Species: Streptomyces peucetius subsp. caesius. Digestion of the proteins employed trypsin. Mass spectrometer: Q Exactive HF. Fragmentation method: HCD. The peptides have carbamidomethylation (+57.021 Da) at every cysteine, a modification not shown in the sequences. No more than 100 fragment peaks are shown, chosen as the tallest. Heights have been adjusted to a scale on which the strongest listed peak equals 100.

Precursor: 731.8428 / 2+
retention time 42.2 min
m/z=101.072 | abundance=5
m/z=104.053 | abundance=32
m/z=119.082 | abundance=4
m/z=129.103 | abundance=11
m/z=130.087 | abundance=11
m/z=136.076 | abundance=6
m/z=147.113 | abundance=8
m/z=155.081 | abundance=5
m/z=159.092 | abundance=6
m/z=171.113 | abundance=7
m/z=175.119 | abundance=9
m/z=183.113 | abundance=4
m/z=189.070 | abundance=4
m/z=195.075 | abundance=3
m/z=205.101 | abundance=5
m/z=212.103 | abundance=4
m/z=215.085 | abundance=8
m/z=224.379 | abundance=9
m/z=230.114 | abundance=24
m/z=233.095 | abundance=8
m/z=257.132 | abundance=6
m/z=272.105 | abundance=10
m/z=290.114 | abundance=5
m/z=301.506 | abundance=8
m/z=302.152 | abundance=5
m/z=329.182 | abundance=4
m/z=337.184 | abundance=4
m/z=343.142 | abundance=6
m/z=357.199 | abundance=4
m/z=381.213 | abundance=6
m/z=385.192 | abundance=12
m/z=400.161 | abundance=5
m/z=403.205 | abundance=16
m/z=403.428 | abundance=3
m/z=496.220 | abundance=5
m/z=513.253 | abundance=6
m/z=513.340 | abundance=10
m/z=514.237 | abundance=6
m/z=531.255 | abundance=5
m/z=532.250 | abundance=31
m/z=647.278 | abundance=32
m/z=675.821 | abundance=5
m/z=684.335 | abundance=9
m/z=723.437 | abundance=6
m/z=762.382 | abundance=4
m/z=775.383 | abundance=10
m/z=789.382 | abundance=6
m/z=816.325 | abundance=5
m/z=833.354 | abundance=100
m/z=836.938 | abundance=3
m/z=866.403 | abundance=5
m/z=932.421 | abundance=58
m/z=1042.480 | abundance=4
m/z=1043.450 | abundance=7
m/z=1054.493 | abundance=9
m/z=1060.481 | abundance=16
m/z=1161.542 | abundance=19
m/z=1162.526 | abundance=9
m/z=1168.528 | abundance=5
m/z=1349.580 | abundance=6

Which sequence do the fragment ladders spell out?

The neutral mass calculated from the precursor m/z 731.8428 and charge 2+ is 1461.671 Da.

The y ions, taken from the C-terminus, build up from water plus a proton (19.018):
y1 175.119: +156.101 = R
y ion 532.250: +357.131 = unidentified residues
y ion 647.278: +115.028 = D
y ion 833.354: +186.076 = W
y ion 932.421: +99.067 = V
y ion 1161.542: +229.121 = maybe Q + T; order not shown
Between the last y ion and the whole peptide (MH+): 301.14 = unidentified residues

b series, read from the N-terminus, starting from a proton (1.007):
b2 171.113: +170.106 = maybe A + V, or G + L/I; order not shown
b3 302.152: +131.039 = M
b4 403.205: +101.053 = T
b5 531.255: +128.050 = Q
b ion 1060.481: +529.226 = unidentified residues
Beyond the last b ion, up to the whole peptide (MH+, less water): 384.19 = unidentified residues

Across the two ladders, b 1060.481 to the complement of y 532.250: 129.05 = E
Across the two ladders, b 1060.481 to the complement of y 175.119: 228.09 = maybe M + P, or N + N; order not shown

These steps get as far as <gap 170.106>MTQVWDE<gap 228.09>R, leaving the gaps open.

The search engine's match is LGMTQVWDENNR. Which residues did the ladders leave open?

170.106: LG, 170.106 by calculation
228.09: NN, 228.086 by calculation
Total: 1461.667 Da calculated, 1461.671 Da from the precursor.

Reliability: confident
Interpreted peaks:
- 101.072: imm Q
- 104.053: imm M
- 159.092: imm W
- 171.113: b_2
- 175.119: y_1
- 189.070: internal GM
- 205.101: internal MT-28
- 212.103: internal TQ-18
- 215.085: internal MT-18
- 230.114: internal TQ
- 233.095: internal MT
- 302.152: b_3
- 329.182: internal TQV
- 385.192: b_4-18
- 403.205: b_4
- 513.253: b_5-18
- 514.237: b_5-17
- 531.255: b_5
- 532.250: y_4
- 647.278: y_5
- 816.325: y_6-17
- 833.354: y_6
- 932.421: y_7
- 1042.480: b_9-18
- 1043.450: b_9-17
- 1060.481: b_9
- 1161.542: y_9
- 1349.580: y_11